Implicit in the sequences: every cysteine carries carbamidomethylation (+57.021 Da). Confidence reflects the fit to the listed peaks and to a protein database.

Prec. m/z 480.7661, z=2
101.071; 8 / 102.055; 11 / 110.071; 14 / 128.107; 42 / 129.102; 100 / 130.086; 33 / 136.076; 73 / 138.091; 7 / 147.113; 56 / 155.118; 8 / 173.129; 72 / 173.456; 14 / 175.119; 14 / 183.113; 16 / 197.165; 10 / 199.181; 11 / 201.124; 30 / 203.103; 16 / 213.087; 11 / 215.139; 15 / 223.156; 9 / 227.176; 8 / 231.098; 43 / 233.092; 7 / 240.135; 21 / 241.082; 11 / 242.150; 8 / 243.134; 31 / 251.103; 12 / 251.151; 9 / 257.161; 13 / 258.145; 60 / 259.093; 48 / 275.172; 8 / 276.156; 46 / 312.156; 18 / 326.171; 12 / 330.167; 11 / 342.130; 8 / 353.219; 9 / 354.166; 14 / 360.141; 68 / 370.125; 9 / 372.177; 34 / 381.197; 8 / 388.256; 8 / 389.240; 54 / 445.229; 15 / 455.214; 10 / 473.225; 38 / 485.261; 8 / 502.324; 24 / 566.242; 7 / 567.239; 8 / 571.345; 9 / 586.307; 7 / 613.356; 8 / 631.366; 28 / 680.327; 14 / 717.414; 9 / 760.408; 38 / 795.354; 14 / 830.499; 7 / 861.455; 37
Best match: VTEEIIEK
Posterior probability: 99%
Modifications: none | Molecular formula: C42H73N9O16 | Calculated mass: 959.5175 Da | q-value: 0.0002 | From protein: Transcription termination factor Rho (rho, Q8RG42) | Location: 232-239 | Protein's organism: Fusobacterium nucleatum | Precursor neutral mass: 959.518 Da | Order not fixed by the main ion series: none
Annotation: y1-H2O = 129.102, a2 = 173.129, int. TEE = 360.141, y2-H2O = 258.145, y1 = 147.113, y3 = 389.240, y2 = 276.156, y6 = 760.408, int. TEEI = 473.225, y7 = 861.455, int. EEI = 372.177, y1-NH3 = 130.086, b2 = 201.124, y5 = 631.366, y4 = 502.324, b3-H2O = 312.156, b2-H2O = 183.113, int. EEI-H2O = 354.166, immonium E = 102.055, b3 = 330.167, int. EEII = 485.261, int. TEE-H2O = 342.130, y5-H2O = 613.356
Likely co-fragmented peptide: KLESIIQK/2 at m/z 479.80, with y2 = 275.172, y3 = 388.256, b5 = 571.345, y6 = 717.414, y7 = 830.499

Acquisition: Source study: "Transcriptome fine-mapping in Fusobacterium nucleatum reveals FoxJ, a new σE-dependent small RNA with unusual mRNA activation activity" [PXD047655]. This one is from Fusobacterium nucleatum subsp. nucleatum ATCC 23726. Recorded for this sample: strain: ATCC 23726; material: cells; genome: NZ_CP028109.1. The peptides result from digestion with trypsin. Acquisition: HCD on Orbitrap Fusion.